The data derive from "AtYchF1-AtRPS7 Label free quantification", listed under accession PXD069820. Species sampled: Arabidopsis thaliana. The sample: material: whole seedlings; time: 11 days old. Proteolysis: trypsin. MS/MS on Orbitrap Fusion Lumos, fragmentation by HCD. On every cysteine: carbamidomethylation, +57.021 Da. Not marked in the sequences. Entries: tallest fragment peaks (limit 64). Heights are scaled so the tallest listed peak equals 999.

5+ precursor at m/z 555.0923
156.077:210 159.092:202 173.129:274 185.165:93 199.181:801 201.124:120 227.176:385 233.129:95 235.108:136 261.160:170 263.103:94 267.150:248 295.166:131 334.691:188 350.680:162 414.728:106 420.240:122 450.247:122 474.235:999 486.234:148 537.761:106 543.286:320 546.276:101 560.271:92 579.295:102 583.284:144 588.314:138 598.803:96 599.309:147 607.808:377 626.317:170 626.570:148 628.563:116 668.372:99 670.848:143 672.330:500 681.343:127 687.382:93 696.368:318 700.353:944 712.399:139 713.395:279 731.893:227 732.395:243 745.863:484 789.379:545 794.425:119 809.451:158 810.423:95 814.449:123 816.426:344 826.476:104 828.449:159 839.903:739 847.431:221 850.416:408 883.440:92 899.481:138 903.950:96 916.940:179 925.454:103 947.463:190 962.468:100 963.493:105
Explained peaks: y4 at 546.28; y6 at 700.35; y6^2 at 350.68; y7 at 828.45; y7^2 at 414.73; y8 at 899.48; y8^2 at 450.25; y9^2 at 543.29; y10^2 at 607.81; y11^2 at 672.33; y12^2 at 745.86; y13^2 at 789.38; y14^2 at 839.90; y14^3 at 560.27; y15^2 at 925.45; b2 at 227.18; b6 at 712.40; b7 at 809.45; y10-H2O^2 at 598.80; y15-NH3^2 at 916.94; b16-H2O^2 at 963.49; a2 at 199.18; int SF at 235.11; int VDRD at 486.23; imm(W) at 159.09
Assignment: ILVDRDPIK[Carbamyl]TSFEEWAKPGHFSR
Match confidence: 0.90
Mods: carbamylation on K9; Formula: C126H191N35O36; Calculated monoisotopic mass: 2770.4191 Da; Bonds covered: 14 of 22; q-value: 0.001; Observed mass: 2770.425 Da; Order taken from the database: V3-D6, P18-G19, H20-R23